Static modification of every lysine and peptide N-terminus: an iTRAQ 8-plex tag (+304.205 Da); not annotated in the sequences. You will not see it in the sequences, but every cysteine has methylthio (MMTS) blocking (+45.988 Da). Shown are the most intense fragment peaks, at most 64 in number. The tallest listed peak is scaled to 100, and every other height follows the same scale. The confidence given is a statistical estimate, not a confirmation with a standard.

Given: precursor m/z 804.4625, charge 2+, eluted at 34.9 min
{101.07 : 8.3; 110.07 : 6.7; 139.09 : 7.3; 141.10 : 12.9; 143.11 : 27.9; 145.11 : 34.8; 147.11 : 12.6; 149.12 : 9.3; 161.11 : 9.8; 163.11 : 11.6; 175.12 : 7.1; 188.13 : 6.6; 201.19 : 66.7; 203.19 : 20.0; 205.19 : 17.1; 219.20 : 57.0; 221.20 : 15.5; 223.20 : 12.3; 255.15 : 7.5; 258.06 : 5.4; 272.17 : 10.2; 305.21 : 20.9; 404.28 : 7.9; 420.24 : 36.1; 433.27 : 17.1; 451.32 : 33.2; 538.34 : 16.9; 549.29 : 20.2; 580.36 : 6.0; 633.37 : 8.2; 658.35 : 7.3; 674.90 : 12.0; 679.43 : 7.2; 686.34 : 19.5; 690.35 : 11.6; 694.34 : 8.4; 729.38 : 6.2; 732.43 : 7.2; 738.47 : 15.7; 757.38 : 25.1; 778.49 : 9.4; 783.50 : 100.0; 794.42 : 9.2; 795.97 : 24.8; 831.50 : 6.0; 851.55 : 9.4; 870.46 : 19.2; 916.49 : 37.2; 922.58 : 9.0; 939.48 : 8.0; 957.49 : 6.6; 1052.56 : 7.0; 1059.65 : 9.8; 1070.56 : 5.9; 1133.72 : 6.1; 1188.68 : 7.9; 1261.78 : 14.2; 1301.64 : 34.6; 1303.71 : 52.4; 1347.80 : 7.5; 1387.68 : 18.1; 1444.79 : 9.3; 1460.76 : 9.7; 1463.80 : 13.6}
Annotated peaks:
y1 451.32
y2 538.34
y4 738.47
y5 851.55
y6 922.58
y7 1059.65
y8 1188.68
b1 420.24
b2 549.29
b3 686.34
b4 757.38
b5 870.46
b6 957.49
b6-H2O 939.48
b7-H2O 1052.56
a3 658.35
a4 729.38
intact tag 305.21
Peptide: DEHAISISK
Probability: 99%
Bond coverage: 8 of 8; Observed mass: 1606.910 Da

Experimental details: Organisms in this study: Lupinus albus and Lupinus mutabilis. The study asks how sugar starvation and asparagine feeding change the proteome of lupin embryonic axes, with a focus on lipid breakdown, peroxisomes and autophagy. Embryonic axes of white lupin and Andean lupin were isolated from imbibed seeds and cultured for 96 h in the dark on Heller medium with or without 60 mM sucrose, each with or without 35 mM asparagine. Proteins were compared by multiplexed iTRAQ labelling in three independent experiments. Experimental condition: material: embryonic axes; time: 96 h in vitro culture; medium: Heller medium. Protease used: trypsin. The spectra were recorded on Q Exactive.